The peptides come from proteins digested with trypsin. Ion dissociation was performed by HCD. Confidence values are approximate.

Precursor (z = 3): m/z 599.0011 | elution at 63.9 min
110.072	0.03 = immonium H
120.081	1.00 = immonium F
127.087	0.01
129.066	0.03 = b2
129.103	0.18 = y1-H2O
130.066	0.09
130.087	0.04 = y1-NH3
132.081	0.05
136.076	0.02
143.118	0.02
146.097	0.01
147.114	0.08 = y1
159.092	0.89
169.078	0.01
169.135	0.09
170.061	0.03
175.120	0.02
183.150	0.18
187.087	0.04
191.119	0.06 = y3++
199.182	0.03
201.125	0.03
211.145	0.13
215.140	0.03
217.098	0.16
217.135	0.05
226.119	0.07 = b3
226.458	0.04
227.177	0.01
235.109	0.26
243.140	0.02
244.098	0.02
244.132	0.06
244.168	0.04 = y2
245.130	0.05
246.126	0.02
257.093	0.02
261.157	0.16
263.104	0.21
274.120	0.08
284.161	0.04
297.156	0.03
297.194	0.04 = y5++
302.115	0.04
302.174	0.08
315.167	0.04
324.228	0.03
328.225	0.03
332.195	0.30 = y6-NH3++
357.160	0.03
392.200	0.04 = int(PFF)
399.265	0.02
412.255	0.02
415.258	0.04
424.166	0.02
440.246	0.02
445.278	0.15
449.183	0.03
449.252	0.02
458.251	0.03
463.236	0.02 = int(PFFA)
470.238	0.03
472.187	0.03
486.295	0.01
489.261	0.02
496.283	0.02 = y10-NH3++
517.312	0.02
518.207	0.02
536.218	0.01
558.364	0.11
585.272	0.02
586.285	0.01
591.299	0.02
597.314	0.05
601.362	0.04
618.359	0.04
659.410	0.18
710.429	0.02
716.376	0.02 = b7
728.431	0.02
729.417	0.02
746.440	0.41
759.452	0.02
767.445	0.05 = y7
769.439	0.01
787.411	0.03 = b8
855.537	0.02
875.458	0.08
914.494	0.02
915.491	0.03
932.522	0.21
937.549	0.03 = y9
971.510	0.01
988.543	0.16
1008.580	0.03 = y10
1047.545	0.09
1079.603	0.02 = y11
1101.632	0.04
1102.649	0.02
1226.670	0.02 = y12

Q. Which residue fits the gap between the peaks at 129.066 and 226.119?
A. Gap 97.053: proline (P), residue mass 97.053.

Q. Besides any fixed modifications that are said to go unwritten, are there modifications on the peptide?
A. Modifications to report: none.

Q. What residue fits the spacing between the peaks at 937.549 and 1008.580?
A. The peaks are 71.031 apart, matching alanine (A) with residue mass 71.037.

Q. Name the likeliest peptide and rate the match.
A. AGPVPFFAAGISSVLHPK (0.99)

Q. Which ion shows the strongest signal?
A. You are looking at immonium F at m/z 120.081, which corresponds to the immonium ion of phenylalanine.

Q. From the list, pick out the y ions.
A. y1, y2, y3, y5, y7, y9, y10, y11 and y12.